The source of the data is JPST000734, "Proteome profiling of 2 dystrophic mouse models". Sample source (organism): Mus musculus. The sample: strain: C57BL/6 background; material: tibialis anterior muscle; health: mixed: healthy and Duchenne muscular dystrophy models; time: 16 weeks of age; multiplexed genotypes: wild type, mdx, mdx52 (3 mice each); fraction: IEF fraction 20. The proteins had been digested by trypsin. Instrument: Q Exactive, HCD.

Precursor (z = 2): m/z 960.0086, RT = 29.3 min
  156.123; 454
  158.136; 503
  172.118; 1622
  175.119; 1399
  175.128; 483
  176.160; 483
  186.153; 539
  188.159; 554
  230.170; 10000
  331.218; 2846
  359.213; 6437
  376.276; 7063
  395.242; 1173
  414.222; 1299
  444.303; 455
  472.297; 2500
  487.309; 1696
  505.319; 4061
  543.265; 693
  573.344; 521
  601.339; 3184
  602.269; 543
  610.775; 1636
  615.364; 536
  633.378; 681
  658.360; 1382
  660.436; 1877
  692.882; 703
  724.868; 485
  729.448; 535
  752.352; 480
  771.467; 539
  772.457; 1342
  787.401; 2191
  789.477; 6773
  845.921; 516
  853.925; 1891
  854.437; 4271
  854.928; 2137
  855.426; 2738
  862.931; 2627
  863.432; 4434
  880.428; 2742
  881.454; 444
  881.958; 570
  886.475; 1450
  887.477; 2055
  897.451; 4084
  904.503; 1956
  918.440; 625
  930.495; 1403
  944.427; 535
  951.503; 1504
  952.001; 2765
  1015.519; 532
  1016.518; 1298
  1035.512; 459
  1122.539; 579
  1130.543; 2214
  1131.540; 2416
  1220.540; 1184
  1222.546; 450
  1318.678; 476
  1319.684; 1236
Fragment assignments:
- 175.119: y1 +R
- 660.436: y3 +QK[TMT6plex]
- 789.477: y4 +E
- 904.503: y5 +N[Deamidated]
- 1318.678: y9
- 359.213: b1 +[TMT6plex]-E
- 472.297: b2 +L
- 601.339: b3 +E
- 658.360: b4 +G
- 787.401: b5 +E
- 886.475: b6 +V
- 1015.519: b7 +E
- 1130.543: b8 +N[Deamidated]
- 771.467: y4-H2O
- 772.457: y4-NH3
- 887.477: y5-NH3
- 1016.518: y6-NH3
- 331.218: a1
- 444.303: a2
- 573.344: a3
- 951.503: precursor-NH3(2+)
- 615.364: int EQK[TMT6plex]
- 230.170: whole tag
- 952.001: precursor-NH3(2+) isotope
- 1131.540: b8 isotope
Proposed peptides: {"[TMT6plex]-ELEGEVEN[Deamidated]EQK[TMT6plex]R": "almost certain"}
Modifications: a TMT 6/10/11-plex tag on the N-terminus, deamidation on N8 and a TMT 6/10/11-plex tag on K11
Formula: C75[13C]8H137N19[15N]2O30
Monoisotopic mass: 1918.0049 Da
Residues the ladder does not order: Q10-K11